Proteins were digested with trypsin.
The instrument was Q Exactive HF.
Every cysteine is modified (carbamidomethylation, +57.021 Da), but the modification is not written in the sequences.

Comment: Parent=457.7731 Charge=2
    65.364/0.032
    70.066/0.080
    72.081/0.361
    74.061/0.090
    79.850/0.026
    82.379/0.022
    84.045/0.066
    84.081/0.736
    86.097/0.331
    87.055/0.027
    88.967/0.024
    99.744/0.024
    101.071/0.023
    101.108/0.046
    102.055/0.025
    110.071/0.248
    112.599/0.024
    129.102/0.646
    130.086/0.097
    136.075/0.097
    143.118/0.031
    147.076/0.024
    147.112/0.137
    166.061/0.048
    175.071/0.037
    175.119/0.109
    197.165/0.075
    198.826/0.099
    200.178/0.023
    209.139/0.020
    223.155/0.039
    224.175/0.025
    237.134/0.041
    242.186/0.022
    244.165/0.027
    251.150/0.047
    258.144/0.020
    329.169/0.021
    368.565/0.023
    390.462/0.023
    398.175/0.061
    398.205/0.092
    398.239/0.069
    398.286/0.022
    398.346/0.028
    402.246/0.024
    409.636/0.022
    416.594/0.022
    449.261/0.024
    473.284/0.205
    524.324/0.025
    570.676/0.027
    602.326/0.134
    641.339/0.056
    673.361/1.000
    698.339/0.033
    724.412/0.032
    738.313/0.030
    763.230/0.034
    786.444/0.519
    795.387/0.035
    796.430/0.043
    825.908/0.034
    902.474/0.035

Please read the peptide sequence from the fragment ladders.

In neutral form, the 2+ precursor at m/z 457.7731 has a mass of 913.532 Da.

y ions in order from the C-terminus, measured from water plus a proton (19.018):
y1 175.119: +156.101 = R
y ion 402.246: +227.127 = a gap consistent with A + R, or L/I + N, or Q + V
y ion 473.284: +71.038 = A
y ion 602.326: +129.042 = E
y ion 673.361: +71.035 = A
y ion 786.444: +113.083 = L/I
Final y -> MH+: 128.09 = K

These singly charged ions give only part of the sequence: KLAEA(227.127 Da)R. L = Leu or Ile.

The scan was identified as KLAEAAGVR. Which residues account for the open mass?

Gap 227.127 -> AGV (227.127)
Peptide mass: 913.535 Da (calculated).

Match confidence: 99%
Matched peaks: 72.081 [V immonium]; 84.045 [E-18 immonium]; 84.081 [K-17 immonium]; 86.097 [L/I immonium]; 101.108 [a1]; 102.055 [E immonium]; 175.119 [y1]; 224.175 [b2-18]; 242.186 [b2]; 402.246 [y4]; 449.261 [precursor-17(2+)]; 473.284 [y5]; 602.326 [y6]; 673.361 [y7]; 786.444 [y8]